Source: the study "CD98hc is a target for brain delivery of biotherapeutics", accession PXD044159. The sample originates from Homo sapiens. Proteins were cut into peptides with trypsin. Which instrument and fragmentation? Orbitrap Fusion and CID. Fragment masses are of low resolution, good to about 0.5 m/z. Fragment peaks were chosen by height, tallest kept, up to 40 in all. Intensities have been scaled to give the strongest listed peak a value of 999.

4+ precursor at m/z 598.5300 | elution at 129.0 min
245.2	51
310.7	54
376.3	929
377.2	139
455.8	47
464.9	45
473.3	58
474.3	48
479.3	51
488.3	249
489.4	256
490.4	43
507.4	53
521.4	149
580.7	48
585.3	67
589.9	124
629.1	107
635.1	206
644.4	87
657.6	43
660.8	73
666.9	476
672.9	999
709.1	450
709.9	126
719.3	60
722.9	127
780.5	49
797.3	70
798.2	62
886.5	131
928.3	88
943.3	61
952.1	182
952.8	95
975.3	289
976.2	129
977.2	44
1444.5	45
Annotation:
m/z 376.3: y1 +K[TMT6plex]
m/z 489.4: y2 +I
m/z 245.2: y2^2+
m/z 310.7: y3^2+ +M
m/z 580.7: y8^2+
m/z 660.8: y9^2+ +C[Carbamidomethyl]
m/z 709.1: y10^2+ +P
m/z 488.3: b7^2+
m/z 1444.5: b11
m/z 722.9: b11^2+
m/z 780.5: b12^2+ +D
m/z 886.5: b14^2+ +PD
m/z 952.1: b15^2+ +M
m/z 585.3: b4-H2O
m/z 672.9: b10^2+ or b16^3+
m/z 975.3: b7 or y14^2+
m/z 377.2: y1 M+1
m/z 490.4: y2 M+1
Candidate: QWQC[Carbamidomethyl]DQEPC[Carbamidomethyl]LVDPDMIK[TMT6plex], probable, 90%
Formula: C99[13C]4H160N25[15N]O33S3
Monoisotopic mass: 2390.0908 Da
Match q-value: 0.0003
From protein: Tubulointerstitial nephritis antigen-like (TINAGL1, Q9GZM7)
Residues: 132-148
Order not shown by the fragments: Q1-E7, L10-V11, P13-D14